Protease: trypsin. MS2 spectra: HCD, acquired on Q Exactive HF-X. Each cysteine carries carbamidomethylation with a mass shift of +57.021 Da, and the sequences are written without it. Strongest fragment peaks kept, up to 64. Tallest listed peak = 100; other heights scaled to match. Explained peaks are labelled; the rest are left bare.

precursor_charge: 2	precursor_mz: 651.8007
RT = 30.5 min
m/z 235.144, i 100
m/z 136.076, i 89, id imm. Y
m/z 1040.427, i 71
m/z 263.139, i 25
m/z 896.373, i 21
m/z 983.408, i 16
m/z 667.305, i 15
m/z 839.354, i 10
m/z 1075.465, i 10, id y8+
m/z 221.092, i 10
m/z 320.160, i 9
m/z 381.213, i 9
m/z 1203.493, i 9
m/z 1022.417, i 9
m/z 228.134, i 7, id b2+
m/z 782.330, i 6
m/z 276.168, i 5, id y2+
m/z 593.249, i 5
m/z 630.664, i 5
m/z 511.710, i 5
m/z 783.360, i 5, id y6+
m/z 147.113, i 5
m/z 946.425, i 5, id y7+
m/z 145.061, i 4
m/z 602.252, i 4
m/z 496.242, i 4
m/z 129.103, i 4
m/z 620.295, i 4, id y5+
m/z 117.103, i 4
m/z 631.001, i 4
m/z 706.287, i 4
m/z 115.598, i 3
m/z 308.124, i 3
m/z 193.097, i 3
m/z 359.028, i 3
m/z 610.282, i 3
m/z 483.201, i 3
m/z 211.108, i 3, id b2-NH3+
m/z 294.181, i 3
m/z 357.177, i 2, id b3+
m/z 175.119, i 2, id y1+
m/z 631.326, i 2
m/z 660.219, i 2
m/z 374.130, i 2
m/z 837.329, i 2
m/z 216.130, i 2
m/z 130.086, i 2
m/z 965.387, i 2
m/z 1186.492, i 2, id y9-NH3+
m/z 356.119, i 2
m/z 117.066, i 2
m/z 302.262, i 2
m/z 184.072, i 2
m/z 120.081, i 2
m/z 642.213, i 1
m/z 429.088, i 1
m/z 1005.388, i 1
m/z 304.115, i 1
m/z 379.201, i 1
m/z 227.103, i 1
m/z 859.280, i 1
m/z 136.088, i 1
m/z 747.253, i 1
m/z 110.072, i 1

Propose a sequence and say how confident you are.
VQEYYTQDTR
Estimated confidence: high, 99%
Alternatives: none in contention
Probably co-isolated: VYGSGGDGNDSFK, 2+, precursor 651.78. Ions: 147.113 = y1+; 263.139 = b2+; 294.181 = y2+; 320.160 = b3+; 381.213 = y3+; 496.242 = y4+; 610.282 = y5+; 667.305 = y6+; 782.330 = y7+; 839.354 = y8+; 896.373 = y9+; 983.408 = y10+; 1040.427 = y11+; 1203.493 = y12+